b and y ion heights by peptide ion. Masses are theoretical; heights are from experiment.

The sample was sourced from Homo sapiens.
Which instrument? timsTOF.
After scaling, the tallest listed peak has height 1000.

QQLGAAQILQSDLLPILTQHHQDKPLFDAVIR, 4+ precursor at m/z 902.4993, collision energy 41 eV
(923.531, 1000) <b9>,(1121.129, 787) <y19(2+)>,(902.976, 767) <y15(2+)>,(1064.587, 670) <y18(2+)>
(569.304, 602) <b6>,(1342.730, 573) <y23(2+)>,(1058.636, 534) <y9>,(720.404, 447) <y6>
(697.363, 379) <b7>,(810.447, 126) <b8>

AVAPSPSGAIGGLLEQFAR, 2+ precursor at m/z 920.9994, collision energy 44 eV
(1174.658, 1000) <y11>,(763.410, 851) <y6>,(426.235, 842) <b5>,(610.320, 816) <b7>
(1415.764, 737) <y14>,(1318.711, 588) <y13>,(738.378, 447) <b9>,(851.462, 430) <b10>
(990.537, 412) <y9>,(339.203, 316) <b4>,(1103.621, 254) <y10>,(933.515, 105) <y8>
(965.505, 79) <b12>

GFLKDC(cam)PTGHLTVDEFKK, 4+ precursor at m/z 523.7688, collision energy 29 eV
(433.735, 1000) <y7(2+)>,(613.803, 967) <b11(2+)>,(686.367, 950) <y12(2+)>,(823.896, 825) <y14(2+)>
(979.546, 767) <y8>,(637.841, 700) <y11(2+)>,(887.943, 700) <y15(2+)>,(587.317, 683) <y10(2+)>
(422.276, 600) <y3>,(973.477, 583) <b17(2+)>,(275.208, 550) <y2>,(919.434, 533) <b8>
(561.303, 525) <b5>,(765.414, 500) <y6>,(664.327, 483) <b12(2+)>,(666.346, 442) <y5>
(866.462, 433) <y7>,(721.334, 367) <b6>,(944.485, 317) <y16(2+)>,(909.430, 275) <b16(2+)>
(1173.626, 150) <y10>

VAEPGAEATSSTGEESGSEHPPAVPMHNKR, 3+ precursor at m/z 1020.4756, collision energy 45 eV
(1303.599, 1000) <y25(2+)>,(573.814, 812) <y10(2+)>,(782.409, 743) <y6>,(1074.000, 723) <y20(2+)>
(979.961, 703) <y18(2+)>,(1380.636, 703) <y27(2+)>,(525.267, 673) <b6>,(654.309, 535) <b7>
(1101.506, 495) <b12>,(1117.516, 465) <y21(2+)>,(1203.559, 416) <y23(2+)>,(1332.109, 386) <y26(2+)>
(826.394, 366) <b9>,(1049.567, 277) <y9>

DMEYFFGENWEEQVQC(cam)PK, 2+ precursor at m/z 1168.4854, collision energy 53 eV
(888.424, 1000) <y7>,(539.181, 922) <b4>,(833.317, 690) <b6>,(686.249, 676) <b5>
(244.166, 584) <y2>,(631.323, 578) <y5>,(759.382, 535) <y6>,(1017.467, 514) <y8>
(1503.653, 500) <y12>,(1203.546, 408) <y9>,(1650.722, 373) <y13>,(404.196, 296) <y3>
(1019.382, 268) <b8>,(532.255, 260) <y4>,(376.117, 232) <b3>,(1133.424, 225) <b9>
(890.339, 204) <b7>,(1317.589, 63) <y10>

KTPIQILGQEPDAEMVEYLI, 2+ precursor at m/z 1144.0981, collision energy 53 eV
(636.360, 1000) <y5>,(851.535, 627) <b8>,(408.249, 527) <y3>,(794.513, 436) <b7>
(979.594, 336) <b9>,(537.292, 318) <y4>,(568.345, 309) <b5>,(1179.560, 273) <y10>
(1108.636, 255) <b10>,(1520.796, 227) <b14>,(967.480, 218) <y8>

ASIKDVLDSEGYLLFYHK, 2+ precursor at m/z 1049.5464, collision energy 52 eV
(842.462, 1000) <b8>,(447.235, 977) <y3>,(727.435, 839) <b7>,(614.351, 724) <b6>
(1169.599, 712) <y9>,(515.282, 540) <b5>,(1256.631, 540) <y10>,(594.303, 379) <y4>